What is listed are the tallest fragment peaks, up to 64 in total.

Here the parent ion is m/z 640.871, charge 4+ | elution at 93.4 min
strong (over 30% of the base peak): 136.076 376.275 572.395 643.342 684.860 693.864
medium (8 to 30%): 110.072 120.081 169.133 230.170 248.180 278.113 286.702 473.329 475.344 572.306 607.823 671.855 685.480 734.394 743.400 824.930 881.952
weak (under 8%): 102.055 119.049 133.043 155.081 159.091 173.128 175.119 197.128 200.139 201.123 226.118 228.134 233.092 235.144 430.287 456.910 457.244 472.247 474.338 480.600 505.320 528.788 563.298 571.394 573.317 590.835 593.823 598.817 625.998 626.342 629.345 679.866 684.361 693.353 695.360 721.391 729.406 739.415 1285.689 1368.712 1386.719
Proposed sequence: (tmt)-MRPEAELSAATVYNLLPVK(tmt)
Conf.: 99%
Runners-up: none found
Mods: a TMT 6/10/11-plex tag on the N-terminus and a TMT 6/10/11-plex tag on K19; Explained intensity: 79%; Backbone bonds with an ion: 13 of 18; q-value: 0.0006; Measured neutral mass: 2559.455 Da; Peptide ends: one end was not made by the enzyme; Residues whose order the peaks leave open: M1-E4, A5-E6, V12-Y13
Interpreted peaks: imm(E) (102.06) | imm(Y) (136.08) | PV-28 internal (169.13) | LS-28 internal (173.13) | PV internal (197.13) | NL-28 internal (200.14) | LS internal (201.12) | NL internal (228.13) | cleaved tag (230.17) | YN internal (278.11) | y3^2 (286.70) | y1 (376.28) | b6^2 (472.25) | y2 (475.34) | b7^2 (528.79) | b8-18^2 (563.30) | b8^2 (572.31) | y3 (572.40) | b9-18^2 (598.82) | b9^2 (607.82) | b10^2 (643.34) | b11-18^2 (684.86) | y4 (685.48) | b11^2 (693.86) | b12-18^2 (734.39) | b4 (743.40) | b13^2 (824.93) | b14^2 (881.95) | b11-18 (1368.71) | b11 (1386.72)

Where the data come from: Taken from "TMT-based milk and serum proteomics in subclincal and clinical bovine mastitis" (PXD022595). The specimen is from Bos taurus. BCA protein assay; 35 µg protein reduced (DTT), alkylated (IAA), acetone-precipitated, trypsin-digested; TMT sixplex labelling with pooled internal standard; DDA LC-MS/MS on Q Exactive. Cleavage enzyme: trypsin. Data acquired on Q Exactive.